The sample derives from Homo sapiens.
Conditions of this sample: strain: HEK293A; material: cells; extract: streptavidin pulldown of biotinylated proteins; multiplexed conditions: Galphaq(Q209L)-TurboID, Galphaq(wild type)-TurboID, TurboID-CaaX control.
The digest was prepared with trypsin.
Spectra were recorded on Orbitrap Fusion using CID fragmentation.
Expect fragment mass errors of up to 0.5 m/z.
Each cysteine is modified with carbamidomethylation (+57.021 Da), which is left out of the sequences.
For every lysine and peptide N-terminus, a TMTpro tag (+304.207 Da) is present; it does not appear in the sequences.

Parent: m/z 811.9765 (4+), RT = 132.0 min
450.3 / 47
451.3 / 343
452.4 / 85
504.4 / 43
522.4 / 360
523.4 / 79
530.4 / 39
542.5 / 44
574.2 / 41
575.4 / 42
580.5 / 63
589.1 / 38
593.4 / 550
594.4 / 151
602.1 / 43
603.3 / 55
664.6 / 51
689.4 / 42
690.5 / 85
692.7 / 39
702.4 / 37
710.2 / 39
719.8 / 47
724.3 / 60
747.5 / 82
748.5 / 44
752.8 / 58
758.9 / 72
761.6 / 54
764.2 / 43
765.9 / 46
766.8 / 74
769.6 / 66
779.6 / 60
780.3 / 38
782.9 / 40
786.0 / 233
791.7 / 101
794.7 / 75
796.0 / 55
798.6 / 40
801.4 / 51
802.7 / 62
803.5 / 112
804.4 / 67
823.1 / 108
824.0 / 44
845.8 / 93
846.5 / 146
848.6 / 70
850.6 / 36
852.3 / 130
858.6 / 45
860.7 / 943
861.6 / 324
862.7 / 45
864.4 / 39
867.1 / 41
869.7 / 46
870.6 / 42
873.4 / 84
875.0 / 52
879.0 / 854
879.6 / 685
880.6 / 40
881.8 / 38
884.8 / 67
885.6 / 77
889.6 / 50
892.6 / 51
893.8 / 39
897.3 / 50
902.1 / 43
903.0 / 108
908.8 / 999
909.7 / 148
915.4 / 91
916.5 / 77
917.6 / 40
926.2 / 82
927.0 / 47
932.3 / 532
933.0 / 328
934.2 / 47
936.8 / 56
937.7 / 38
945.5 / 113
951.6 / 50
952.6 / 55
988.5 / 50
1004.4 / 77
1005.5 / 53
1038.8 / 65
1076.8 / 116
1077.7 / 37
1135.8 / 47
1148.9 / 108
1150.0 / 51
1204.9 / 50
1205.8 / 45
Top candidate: ELSLTPITGAKPSATGYLGSVAAK (0.99)
Elemental formula: C128[13C]21H249N29[15N]6O43 | Bond coverage: 9 of 23 | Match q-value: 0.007 | Protein's organism: Homo sapiens | Neutral mass: 3243.877 Da
Peak annotations:
451.3 y1
452.4 y1 isotope
522.4 y2
523.4 y2 isotope
593.4 y3
594.4 y3 isotope
747.5 b4
748.5 b4 isotope
848.6 b5
860.7 b11 2+
908.8 b12 2+
945.5 b6
1148.9 b17 2+